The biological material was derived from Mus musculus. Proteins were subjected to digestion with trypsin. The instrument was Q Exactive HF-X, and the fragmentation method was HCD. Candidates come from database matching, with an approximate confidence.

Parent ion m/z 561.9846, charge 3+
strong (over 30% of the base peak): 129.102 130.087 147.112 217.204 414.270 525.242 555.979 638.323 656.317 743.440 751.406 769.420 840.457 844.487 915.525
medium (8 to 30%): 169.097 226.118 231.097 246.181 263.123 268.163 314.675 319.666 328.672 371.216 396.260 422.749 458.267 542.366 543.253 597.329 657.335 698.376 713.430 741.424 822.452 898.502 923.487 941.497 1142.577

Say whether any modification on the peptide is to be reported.
No modification to report.

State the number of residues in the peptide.
Peptide length = 15 residues.

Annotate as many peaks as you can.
{"414.27": "y4", "525.24": "b4-H2O", "769.42": "b6", "129.10": "y1-H2O", "915.53": "y9", "743.44": "y7", "638.32": "b5-H2O", "147.11": "y1", "840.46": "b7", "844.49": "y8", "130.09": "y1-NH3", "751.41": "b6-H2O", "555.98": "precursor-H2O 3+", "422.75": "y8 2+", "263.12": "b4-H2O 2+", "713.43": "y13 2+", "822.45": "b7-H2O", "268.16": "int PAV", "542.37": "y5", "543.25": "b4", "458.27": "y9 2+", "328.67": "b5 2+", "231.10": "a2", "169.10": "int PA", "923.49": "b8-H2O", "741.42": "a6", "319.67": "b5-H2O 2+", "941.50": "b8", "898.50": "y9-NH3", "396.26": "y4-H2O", "1142.58": "b10", "246.18": "y2"}

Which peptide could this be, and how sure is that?
EEQRLIATSNKPAVK, very strong

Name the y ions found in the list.
y1, y2, y4, y5, y7, y8, y9 and y13.